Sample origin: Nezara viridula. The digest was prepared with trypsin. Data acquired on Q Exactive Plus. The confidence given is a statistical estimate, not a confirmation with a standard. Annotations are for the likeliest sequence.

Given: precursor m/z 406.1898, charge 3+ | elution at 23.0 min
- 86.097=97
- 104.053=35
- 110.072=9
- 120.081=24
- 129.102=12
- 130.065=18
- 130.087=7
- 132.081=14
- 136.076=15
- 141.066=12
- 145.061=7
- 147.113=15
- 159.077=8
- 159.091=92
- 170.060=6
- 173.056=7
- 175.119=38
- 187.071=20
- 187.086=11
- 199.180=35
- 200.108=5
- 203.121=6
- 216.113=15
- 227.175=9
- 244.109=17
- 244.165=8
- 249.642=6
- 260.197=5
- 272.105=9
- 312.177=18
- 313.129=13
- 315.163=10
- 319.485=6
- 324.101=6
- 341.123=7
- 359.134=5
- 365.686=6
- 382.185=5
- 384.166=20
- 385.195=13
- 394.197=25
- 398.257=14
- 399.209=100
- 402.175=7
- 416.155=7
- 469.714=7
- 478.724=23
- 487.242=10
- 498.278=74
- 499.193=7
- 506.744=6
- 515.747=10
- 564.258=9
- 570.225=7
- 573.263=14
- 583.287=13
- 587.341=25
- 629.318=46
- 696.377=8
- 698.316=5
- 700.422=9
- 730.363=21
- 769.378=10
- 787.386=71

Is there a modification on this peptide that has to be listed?
Yes, report deamidation on N2.

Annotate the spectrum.
imm(M) 104.05
imm(H) 110.07
internal N[+0.9840]G-CO 145.06
a2 159.08
imm(W) 159.09
internal N[+0.9840]G 173.06
y1 175.12
b2 187.07
y3 2+ 200.11
internal GW-CO 216.11
internal GW 244.11
y4 2+ 249.64
y2 312.18
y5 2+ 315.16
internal N[+0.9840]GW 359.13
y6 2+ 365.69
y3-NH3 382.19
y7-H2O 2+ 385.20
y7 2+ 394.20
y3 399.21
internal GWGT 402.18
internal N[+0.9840]GWG 416.16
y8-NH3 2+ 478.72
y4 498.28
y9-H2O 2+ 506.74
y9 2+ 515.75
y10-H2O 2+ 564.26
b6-H2O 570.23
y10 2+ 573.26
y5 629.32
y6 730.36
y7-H2O 769.38
y7 787.39

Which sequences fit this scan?
AN[+0.9840]GWGTMVSHR
Confidence: 99%

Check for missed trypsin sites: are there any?
Count: 0.

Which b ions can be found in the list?
b2.